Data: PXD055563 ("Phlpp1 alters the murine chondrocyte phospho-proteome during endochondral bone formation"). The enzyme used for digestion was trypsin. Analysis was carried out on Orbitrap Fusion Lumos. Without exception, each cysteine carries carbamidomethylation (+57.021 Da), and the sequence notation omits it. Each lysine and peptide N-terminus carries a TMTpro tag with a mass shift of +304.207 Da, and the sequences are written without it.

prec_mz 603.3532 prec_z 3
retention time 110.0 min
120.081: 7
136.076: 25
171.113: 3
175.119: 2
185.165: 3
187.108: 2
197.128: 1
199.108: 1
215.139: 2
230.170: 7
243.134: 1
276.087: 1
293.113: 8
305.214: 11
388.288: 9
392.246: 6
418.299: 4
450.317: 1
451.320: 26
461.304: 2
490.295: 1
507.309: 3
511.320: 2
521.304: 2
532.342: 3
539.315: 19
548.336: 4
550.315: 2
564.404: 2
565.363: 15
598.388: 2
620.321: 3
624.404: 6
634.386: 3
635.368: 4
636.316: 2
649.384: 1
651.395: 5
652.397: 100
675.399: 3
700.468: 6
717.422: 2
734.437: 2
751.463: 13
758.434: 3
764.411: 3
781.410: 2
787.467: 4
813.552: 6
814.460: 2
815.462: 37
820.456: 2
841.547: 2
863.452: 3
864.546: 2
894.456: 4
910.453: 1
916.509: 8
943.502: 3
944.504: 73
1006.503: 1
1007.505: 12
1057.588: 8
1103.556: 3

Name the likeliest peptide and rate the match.
1. SFLYEIVSNK, high, 99%

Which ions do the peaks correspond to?
y1 +K = 451.320, y2 +N = 565.363, y4 +VS = 751.463, y5 +I = 864.546, y8++ +LYE = 635.368, b1 +S = 392.246, b2 +F = 539.315, b3 +L = 652.397, b4 +Y = 815.462, b5 +E = 944.504, b6 +I = 1057.588, y2-NH3 = 548.336, y4-NH3 = 734.437, b2-H2O = 521.304, b3-H2O = 634.386, a2 = 511.320, a3 = 624.404, a4 = 787.467, a5 = 916.509, VS internal = 187.108, EI-CO internal = 215.139, EI internal = 243.134, YE internal = 293.113, imm(F) = 120.081, imm(Y) = 136.076, tag ion = 305.214

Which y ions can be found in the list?
y1, y2, y4, y5 and y8.

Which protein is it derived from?
Deoxynucleoside triphosphate triphosphohydrolase SAMHD1 (Samhd1, Q60710), residues 327 to 336.